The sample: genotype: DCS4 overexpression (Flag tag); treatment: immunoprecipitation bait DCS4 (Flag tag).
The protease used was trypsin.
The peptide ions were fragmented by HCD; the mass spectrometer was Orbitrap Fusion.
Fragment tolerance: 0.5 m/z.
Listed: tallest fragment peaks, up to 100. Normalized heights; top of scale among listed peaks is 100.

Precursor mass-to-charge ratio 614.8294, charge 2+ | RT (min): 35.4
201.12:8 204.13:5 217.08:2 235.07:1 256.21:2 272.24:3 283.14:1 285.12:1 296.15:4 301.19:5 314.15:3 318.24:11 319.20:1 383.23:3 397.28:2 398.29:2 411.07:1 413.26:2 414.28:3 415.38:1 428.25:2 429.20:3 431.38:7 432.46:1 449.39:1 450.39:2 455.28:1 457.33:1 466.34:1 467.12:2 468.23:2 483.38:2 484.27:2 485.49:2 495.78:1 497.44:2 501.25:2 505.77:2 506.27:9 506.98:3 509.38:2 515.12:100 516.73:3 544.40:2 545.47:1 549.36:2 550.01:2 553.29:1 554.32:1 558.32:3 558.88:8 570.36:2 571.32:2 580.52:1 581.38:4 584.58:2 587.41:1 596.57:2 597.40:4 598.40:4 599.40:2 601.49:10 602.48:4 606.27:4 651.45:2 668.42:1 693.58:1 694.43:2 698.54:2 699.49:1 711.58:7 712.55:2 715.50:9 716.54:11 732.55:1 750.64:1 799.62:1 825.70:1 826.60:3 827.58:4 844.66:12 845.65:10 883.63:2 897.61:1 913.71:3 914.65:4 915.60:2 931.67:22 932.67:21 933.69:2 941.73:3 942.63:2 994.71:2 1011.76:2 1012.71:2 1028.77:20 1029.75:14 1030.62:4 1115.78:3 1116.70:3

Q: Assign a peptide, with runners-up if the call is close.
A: ISPSENGLINGK
Confidence in the match: confident, 99%
Alternatives: none in contention

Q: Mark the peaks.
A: y10++ (515.12) | y9+ (931.67) | y10+ (1028.77) | y10+ iso1 (1029.75) | y8+ (844.66) | y3+ (318.24) | y6+ (601.49) | y7+ (715.50) | b2+ (201.12) | y4+ (431.38) | y2+ (204.13) | y9-NH3+ (914.65) | y8-NH3+ (827.58) | y6+ iso1 (602.48) | y11+ (1115.78) | y8-H2O+ (826.60) | y9-H2O+ (913.71) | y10-NH3+ (1011.76) | y5+ (544.40) | y7-NH3+ (698.54) | y9-NH3+ iso1 (915.60) | y10-NH3+ iso1 (1012.71) | y7-NH3+ iso1 (699.49) | y4+ iso1 (432.46)